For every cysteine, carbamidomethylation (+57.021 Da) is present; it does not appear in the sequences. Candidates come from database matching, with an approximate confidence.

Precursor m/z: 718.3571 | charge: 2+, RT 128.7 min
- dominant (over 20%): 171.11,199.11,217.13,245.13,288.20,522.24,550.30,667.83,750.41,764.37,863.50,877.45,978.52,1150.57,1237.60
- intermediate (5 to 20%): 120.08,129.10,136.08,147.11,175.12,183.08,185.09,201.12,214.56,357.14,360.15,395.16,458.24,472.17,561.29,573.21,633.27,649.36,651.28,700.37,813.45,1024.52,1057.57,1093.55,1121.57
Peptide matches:
- TPSGDDITVFDLR, firm, 99%
Formula: C62H98N16O23
Theoretical neutral mass: 1434.6991 Da
Mass error: +0.4 ppm
Matched intensity: 59%
Bonds covered: 11 of 12
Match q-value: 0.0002
Precursor neutral mass: 1434.700 Da
Order not shown by the fragments: F10-D11
Peak assignments: 288.20 (y2), 1237.60 (y11), 750.41 (y6), 1150.57 (y10), 667.83 (y12²⁺), 171.11 (a2), 199.11 (b2), 863.50 (y7), 978.52 (y8), 550.30 (y4), 175.12 (y1), 120.08 (imm. F), 1093.55 (y9), 472.17 (PSGDD internal), 649.36 (y5), 185.09 (PS internal), 357.14 (PSGD internal), 573.21 (b6), 201.12 (TV internal)
Probable co-eluting peptide: EADPFILEPMM(+15.99)K (2+), giving 147.11 (y1), 522.24 (y4), 651.28 (y5), 764.37 (y6), 877.45 (y7), 1024.52 (y8), 1121.57 (y9)

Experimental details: Conditions of this sample: organism: microbial mat metagenome (Epsilon- and Gammaproteobacteria); material: filamentous microbial biofilm; setting: shallow-water marine gas vent, about 3 m depth; extract: total protein, Laemmli buffer and urea, in-gel trypsin digest; method: label-free nanoLC-MS/MS, C18, Q Exactive HF, data-dependent acquisition. The protease used was trypsin.